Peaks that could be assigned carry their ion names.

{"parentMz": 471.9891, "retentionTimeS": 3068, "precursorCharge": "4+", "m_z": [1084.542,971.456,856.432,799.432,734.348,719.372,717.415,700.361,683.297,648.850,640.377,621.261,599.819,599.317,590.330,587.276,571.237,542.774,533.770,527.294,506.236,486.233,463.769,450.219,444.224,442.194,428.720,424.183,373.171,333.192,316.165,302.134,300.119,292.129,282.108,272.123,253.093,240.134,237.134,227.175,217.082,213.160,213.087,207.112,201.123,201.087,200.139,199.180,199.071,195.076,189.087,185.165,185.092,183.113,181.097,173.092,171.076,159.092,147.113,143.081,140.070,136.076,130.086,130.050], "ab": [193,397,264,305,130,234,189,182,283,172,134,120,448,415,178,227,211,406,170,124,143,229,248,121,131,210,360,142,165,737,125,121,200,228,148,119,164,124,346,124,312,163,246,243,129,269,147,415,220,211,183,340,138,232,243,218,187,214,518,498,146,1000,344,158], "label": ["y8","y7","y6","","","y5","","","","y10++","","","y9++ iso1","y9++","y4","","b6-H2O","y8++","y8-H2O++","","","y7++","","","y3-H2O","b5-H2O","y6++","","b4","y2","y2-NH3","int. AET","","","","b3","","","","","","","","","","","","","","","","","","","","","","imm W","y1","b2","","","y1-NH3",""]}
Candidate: AAETSEVLLDHEKEWK
ID confidence: 99%
PTMs: none; Formula: C83H129N21O29; Intensity explained: 44%; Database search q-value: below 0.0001; Protein's organism: Dicentrarchus labrax; Observed mass: 1883.927 Da

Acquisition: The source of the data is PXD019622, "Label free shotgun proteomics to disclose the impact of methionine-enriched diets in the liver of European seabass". The sample originates from Dicentrarchus labrax. Sample details: material: liver; time: 85 days of feeding. enzyme=trypsin. Instrument: Q Exactive.